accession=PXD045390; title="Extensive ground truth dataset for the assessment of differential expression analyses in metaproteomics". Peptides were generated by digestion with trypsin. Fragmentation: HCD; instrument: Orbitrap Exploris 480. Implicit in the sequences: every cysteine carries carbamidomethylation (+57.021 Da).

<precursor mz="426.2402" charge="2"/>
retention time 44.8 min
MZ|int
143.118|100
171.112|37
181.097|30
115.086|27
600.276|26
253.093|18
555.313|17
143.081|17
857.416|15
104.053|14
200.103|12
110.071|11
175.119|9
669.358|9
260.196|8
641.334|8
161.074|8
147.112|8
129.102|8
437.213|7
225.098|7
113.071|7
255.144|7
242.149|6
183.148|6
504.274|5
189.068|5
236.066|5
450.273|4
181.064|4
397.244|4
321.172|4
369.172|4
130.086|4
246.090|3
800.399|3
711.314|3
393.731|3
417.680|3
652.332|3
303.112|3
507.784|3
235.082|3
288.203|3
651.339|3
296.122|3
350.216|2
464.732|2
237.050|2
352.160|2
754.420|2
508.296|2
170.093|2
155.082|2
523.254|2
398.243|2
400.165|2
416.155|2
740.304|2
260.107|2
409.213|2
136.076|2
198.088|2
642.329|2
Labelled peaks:
  110.071 imm. H
  175.119 y1
  183.148 a2
  288.203 y2
  321.172 y5++
  504.274 y4
  641.334 y5
  754.420 y6
Sequences that fit:
  PLHSEIR (0.70)
Observed mass: 850.466 Da